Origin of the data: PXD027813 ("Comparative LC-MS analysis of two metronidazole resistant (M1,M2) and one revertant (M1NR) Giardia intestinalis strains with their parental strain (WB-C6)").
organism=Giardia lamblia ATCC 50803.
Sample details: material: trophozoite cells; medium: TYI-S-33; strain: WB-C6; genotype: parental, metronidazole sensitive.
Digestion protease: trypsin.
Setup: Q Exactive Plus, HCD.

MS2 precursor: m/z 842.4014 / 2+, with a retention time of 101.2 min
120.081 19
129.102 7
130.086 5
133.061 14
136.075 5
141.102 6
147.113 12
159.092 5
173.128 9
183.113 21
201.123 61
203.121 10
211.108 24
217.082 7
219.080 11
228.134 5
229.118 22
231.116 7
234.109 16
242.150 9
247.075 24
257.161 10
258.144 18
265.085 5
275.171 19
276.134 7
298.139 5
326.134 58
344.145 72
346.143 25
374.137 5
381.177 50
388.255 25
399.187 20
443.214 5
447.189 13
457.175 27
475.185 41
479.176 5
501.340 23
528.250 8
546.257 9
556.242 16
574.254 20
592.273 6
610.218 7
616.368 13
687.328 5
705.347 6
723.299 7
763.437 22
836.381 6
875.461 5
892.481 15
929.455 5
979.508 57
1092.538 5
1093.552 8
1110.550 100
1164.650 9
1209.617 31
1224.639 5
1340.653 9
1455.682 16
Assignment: EVDMVMSEFDLLQK - 99%
Elemental formula: C73H118N16O25S2
Theoretical neutral mass: 1682.7895 Da
Precursor error: -0.8 ppm
Matched intensity: 77%
Protein's organism: Giardia intestinalis
Neutral mass: 1682.788 Da
Interpreted peaks: 120.081 = imm. F; 129.102 = y1-H2O; 130.086 = y1-NH3; 147.113 = y1; 201.123 = a2; 203.121 = MV-CO internal; 211.108 = b2-H2O; 217.082 = SE internal; 219.080 = MS internal; 229.118 = b2; 231.116 = MV internal; 242.150 = LQ internal; 247.075 = DM internal; 257.161 = y2-H2O; 258.144 = y2-NH3; 275.171 = y2; 326.134 = b3-H2O; 344.145 = b3; 346.143 = VDM internal; 388.255 = y3; 447.189 = a4; 457.175 = b4-H2O; 475.185 = b4; 479.176 = SEFD internal; 501.340 = y4; 546.257 = a5; 556.242 = b5-H2O; 574.254 = b5; 616.368 = y5; 763.437 = y6; 892.481 = y7; 979.508 = y8; 1092.538 = y9-H2O; 1110.550 = y9; 1209.617 = y10; 1340.653 = y11; 1455.682 = y12